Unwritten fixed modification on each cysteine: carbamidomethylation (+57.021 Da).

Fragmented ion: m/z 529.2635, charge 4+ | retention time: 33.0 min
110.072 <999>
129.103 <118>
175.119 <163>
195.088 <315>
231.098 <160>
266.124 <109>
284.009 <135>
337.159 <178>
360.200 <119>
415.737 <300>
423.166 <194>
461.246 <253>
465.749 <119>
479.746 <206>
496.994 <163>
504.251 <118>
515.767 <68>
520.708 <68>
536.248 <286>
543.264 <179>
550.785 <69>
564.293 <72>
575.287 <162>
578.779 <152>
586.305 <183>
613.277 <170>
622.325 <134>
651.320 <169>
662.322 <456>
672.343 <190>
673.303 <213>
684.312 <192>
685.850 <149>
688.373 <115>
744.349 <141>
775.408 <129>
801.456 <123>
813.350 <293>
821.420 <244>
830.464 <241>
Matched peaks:
175.12 y1+
543.26 y10++
578.78 y11++
195.09 b2+
564.29 b6+
651.32 b7+
821.42 b9+
479.75 b10++
550.79 b12++
586.31 b13++
266.12 internal GHA
110.07 Imm-H
Match: HGLQGASLGHAAAAQ[Deamidated]AHLSCR
Conf.: probable
Runners-up: -
PTMs: deamidation on Q15 | Formula: C87H140N32O28S | Monoisotopic mass: 2113.0236 Da | Error: +0.6 ppm | Neutral mass: 2113.025 Da | Order not shown by the fragments: H1-G2, L3-A6, L8-G9, A14-C20

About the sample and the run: Source organism: Homo sapiens. The protease used was trypsin. Tandem mass spectra were obtained by HCD.